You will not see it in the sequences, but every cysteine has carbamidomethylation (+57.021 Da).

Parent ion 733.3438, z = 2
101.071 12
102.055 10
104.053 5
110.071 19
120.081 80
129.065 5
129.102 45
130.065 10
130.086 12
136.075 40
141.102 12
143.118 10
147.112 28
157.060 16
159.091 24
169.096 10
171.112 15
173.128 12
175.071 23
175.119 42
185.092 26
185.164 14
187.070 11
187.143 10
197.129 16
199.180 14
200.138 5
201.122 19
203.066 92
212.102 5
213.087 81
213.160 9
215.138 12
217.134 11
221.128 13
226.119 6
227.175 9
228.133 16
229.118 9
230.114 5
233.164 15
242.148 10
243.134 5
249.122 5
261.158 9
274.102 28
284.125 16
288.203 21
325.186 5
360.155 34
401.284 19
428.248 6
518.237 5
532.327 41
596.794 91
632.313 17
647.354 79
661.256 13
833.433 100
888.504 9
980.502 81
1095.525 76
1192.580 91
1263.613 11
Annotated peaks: 104.053 [immonium M]; 120.081 [immonium F]; 141.102 [int. AP-CO]; 159.091 [immonium W]; 169.096 [int. AP]; 175.071 [a2]; 175.119 [y1]; 185.092 [int. PD-CO]; 187.070 [int. DA]; 199.180 [int. IL-CO]; 203.066 [b2]; 213.087 [int. PD]; 227.175 [int. IL]; 274.102 [b3]; 284.125 [int. DAP]; 288.203 [y2]; 360.155 [int. PDF]; 401.284 [y3]; 532.327 [y4]; 596.794 [y9^2+]; 632.313 [y10^2+]; 647.354 [y5]; 661.256 [int. PDFWD]; 833.433 [y6]; 980.502 [y7]; 1095.525 [y8]; 1192.580 [y9]; 1263.613 [y10]
Putative IDs: {"SDAPDFWDMILR": "99%"}
Modifications: none
Molecular formula: C66H96N16O20S
Precursor mass error: +1.6 ppm
Intensity explained: 72%
Bond coverage: 10 of 11

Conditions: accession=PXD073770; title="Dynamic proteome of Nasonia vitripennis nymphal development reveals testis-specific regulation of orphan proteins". The sample was prepared from Nasonia vitripennis. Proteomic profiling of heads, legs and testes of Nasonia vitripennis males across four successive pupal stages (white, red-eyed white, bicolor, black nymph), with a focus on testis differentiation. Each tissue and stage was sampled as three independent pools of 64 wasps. For digestion, trypsin was used. Instrument: Q Exactive HF.